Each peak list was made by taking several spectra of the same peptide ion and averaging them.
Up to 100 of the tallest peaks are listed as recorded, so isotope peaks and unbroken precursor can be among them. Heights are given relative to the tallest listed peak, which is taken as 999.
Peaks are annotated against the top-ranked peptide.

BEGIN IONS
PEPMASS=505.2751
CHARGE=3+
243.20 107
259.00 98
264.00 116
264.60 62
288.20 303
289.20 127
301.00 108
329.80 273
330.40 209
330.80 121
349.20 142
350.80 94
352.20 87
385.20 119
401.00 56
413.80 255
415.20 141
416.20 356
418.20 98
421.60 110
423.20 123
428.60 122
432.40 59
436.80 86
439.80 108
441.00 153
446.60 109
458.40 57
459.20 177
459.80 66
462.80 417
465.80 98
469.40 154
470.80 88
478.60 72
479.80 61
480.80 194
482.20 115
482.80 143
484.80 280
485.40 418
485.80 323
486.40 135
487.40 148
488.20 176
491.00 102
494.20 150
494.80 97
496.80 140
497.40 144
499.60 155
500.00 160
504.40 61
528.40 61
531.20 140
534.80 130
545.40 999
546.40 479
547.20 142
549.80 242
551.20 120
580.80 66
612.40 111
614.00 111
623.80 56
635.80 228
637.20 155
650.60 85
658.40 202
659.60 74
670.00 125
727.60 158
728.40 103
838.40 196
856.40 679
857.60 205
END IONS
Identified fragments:
243.20 → b2
288.20 → y2
416.20 → y3
469.40 → b4
485.40 → b8++
528.40 → y4-NH3
545.40 → y4
546.40 → y4 isotope
549.80 → b9++
614.00 → b10++
658.40 → y5
659.60 → y5 isotope
856.40 → b7
857.60 → b7 isotope
Peptide call: IELLEEELEQLR - confident, 99%
From protein: Desmoplakin-B (dspb, A0A8M9PQ61) | Location: 516-527 | Order not shown by the fragments: I1-E2, L11-R12

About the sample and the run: The sample analysed here came from Danio rerio. Fragmentation | CID. MS2 resolution: low (0.5 m/z tolerance).